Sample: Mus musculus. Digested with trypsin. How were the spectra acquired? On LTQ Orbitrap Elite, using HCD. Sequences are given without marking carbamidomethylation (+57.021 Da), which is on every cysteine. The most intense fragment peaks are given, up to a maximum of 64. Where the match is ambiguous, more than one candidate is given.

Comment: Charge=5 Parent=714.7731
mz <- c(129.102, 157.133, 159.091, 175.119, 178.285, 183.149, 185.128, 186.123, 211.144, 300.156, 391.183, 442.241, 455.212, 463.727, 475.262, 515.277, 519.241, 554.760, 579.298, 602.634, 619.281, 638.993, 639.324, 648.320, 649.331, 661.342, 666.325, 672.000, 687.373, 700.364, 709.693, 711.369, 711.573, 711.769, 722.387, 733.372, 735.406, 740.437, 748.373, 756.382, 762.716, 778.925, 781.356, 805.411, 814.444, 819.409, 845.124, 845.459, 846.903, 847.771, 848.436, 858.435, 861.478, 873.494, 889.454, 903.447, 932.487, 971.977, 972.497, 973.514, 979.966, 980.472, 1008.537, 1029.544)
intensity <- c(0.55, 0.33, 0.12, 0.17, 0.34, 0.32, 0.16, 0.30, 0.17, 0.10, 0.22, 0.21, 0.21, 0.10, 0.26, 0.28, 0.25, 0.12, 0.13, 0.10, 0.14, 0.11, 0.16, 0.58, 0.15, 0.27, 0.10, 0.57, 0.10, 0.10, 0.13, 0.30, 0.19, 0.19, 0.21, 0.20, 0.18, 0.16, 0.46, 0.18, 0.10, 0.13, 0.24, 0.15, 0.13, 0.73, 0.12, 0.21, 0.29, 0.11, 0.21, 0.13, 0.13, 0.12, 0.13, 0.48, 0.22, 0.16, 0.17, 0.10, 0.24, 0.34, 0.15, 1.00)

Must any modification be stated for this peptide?
No, nothing to report.

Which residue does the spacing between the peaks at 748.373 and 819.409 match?
The spacing of 71.036 matches alanine (A), whose residue mass is 71.037.

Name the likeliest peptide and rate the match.
* LRGDHSDQQAELGREIHALASAGKPLASWTAQR, probability 99%

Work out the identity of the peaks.
* 1029.54 = y9
* 819.41 = y7
* 648.32 = b17^3
* 672.00 = b18^3
* 903.45 = b16^2
* 748.37 = y6
* 157.13 = internal AL-CO
* 183.15 = internal PL-CO
* 186.12 = internal GK
* 711.37 = p-NH3^5
* 846.90 = b15^2
* 515.28 = y9^2
* 661.34 = y5
* 475.26 = y4
* 519.24 = b9^2
* 781.36 = b7
* 391.18 = b7^2
* 932.49 = y8
* 722.39 = y14^2
* 455.21 = b8^2
* 845.46 = y24^3 isotope
* 442.24 = b4
* 733.37 = b20^3
* 711.77 = p-NH3^5 2nd isotope
* 711.57 = p-NH3^5 isotope
* 211.14 = internal PL
* 175.12 = y1
* 185.13 = internal AL
* 971.98 = b17^2
* 619.28 = b11^2
* 579.30 = b5
* 814.44 = y16^2
* 778.93 = y15^2
* 709.69 = b19^3
* 159.09 = immonium W
* 845.12 = y24^3
* 554.76 = b10^2
* 847.77 = b24^3
* 666.33 = b6
* 300.16 = internal ELG
* 602.63 = b16^3

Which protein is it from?
Peroxisomal acyl-coenzyme A oxidase 3 (Acox3, Q9EPL9), residues 385 to 417.

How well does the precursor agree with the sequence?
Error in ppm: +1.2 (calculated m/z 714.7722).

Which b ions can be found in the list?
b4, b5, b6, b7, b8, b9, b10, b11, b15, b16, b17, b18, b19, b20 and b24.

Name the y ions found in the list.
y1, y4, y5, y6, y7, y8, y9, y14, y15, y16 and y24.